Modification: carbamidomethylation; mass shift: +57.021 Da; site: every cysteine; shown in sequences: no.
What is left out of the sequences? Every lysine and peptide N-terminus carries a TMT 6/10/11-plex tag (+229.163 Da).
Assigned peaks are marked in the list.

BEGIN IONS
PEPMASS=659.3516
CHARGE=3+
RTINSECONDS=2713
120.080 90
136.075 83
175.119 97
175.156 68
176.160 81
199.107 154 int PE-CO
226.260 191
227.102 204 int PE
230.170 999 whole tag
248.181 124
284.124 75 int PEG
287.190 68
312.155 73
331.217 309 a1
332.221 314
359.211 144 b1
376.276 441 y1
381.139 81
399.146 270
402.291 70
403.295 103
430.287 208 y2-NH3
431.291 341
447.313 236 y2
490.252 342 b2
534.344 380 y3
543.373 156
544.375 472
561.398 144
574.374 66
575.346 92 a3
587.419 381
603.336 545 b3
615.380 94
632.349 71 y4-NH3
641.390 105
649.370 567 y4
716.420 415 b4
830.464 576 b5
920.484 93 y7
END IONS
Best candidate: EMILNPEGDVN[Deamidated]SAK - 99%
PTMs: deamidation on N11
Elemental formula: C79[13C]8H144N18[15N]2O29S
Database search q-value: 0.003
Species: Homo sapiens
Neutral mass: 1975.033 Da
Residues the ladder does not order: P6-E7, G8-V10

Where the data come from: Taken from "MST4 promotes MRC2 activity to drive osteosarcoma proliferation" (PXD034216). The sample was sourced from Homo sapiens. Conditions of this sample: strain: SaOS-2; material: osteosarcoma cells; tmt mix: MST4 overexpression and empty vector control, three replicates each. Proteins were subjected to digestion with trypsin. Recorded with HCD fragmentation (instrument: Orbitrap Fusion).